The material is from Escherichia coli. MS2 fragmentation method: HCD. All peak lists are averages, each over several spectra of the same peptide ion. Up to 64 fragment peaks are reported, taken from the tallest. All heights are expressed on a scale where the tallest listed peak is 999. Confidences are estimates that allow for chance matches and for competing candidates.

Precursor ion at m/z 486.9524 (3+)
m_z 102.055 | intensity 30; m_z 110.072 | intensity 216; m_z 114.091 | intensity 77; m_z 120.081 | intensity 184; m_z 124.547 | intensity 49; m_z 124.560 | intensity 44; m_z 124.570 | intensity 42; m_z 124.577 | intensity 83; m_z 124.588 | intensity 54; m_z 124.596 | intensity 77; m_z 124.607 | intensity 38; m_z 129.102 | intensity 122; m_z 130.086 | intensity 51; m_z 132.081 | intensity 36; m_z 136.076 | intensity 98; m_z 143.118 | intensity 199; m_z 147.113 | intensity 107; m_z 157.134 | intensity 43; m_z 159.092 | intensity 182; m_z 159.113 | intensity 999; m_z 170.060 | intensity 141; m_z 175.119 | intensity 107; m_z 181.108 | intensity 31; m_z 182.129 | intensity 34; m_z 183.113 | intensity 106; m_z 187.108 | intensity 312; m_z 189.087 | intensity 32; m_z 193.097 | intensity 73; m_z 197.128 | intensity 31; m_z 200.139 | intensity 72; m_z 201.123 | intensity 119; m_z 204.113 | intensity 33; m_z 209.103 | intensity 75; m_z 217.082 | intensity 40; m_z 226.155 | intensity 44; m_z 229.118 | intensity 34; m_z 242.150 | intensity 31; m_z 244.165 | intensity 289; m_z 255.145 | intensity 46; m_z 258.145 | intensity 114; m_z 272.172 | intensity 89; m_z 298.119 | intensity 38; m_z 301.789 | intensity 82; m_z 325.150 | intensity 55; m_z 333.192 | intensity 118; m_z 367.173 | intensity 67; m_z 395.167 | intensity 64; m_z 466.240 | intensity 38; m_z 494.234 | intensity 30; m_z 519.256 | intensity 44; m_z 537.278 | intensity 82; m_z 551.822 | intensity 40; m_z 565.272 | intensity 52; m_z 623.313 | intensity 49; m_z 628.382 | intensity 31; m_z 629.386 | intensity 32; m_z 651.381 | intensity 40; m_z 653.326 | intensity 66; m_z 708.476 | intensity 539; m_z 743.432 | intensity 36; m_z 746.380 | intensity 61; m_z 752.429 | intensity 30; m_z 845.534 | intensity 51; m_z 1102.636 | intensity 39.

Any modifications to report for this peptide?
The answer is no.

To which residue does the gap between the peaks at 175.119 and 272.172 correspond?
The match is proline (P): gap 97.053, residue mass 97.053.

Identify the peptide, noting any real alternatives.
* SVAVADAHPLLIPR | firm

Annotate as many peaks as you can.
159.11 (a2); 708.48 (y6); 187.11 (b2); 110.07 (imm. H); 258.15 (b3); 175.12 (y1); 272.17 (y2); 209.10 (internal AH); 395.17 (internal ADAH); 845.53 (y7); 255.15 (y2-17); 551.82 (y10^2); 1102.64 (y10); 181.11 (internal AH-28); 242.15 (internal AVA)

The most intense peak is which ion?
The peak at m/z 159.113 is assigned to a2, which represents the first 2 residues (SV), charge 1+, minus CO.